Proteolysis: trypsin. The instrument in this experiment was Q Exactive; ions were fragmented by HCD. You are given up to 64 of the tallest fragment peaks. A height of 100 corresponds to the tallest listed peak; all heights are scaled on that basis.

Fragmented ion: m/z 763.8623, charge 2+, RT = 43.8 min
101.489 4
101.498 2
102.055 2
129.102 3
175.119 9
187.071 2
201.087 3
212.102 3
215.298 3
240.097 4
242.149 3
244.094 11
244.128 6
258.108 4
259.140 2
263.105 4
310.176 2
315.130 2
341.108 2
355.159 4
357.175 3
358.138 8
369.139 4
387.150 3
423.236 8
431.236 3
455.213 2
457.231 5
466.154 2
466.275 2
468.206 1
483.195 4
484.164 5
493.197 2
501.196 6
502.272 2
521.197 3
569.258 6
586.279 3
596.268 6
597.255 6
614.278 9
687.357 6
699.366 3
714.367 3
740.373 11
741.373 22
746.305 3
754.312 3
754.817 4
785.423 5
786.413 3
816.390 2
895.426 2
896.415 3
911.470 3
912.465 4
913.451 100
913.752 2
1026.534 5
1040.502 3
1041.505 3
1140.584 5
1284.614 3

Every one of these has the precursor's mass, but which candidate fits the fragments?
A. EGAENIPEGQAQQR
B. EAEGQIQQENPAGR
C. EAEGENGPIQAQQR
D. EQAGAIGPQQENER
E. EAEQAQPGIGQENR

The answer is A.

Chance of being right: 99%
Peaks accounted for:
102.06 a1
175.12 y1
187.07 b2
201.09 int(AE)
240.10 b3-18
244.09 int(EN)
258.11 b3
315.13 int(AEN)
357.18 int(ENI)
369.14 b4-18
387.15 b4
431.24 y3
457.23 y8^2+
484.16 b5-17
501.20 b5
502.27 y4
596.27 b6-18
597.26 b6-17
614.28 b6
687.36 y6
816.39 y7
895.43 y8-18
896.42 y8-17
913.45 y8
1026.53 y9
1140.58 y10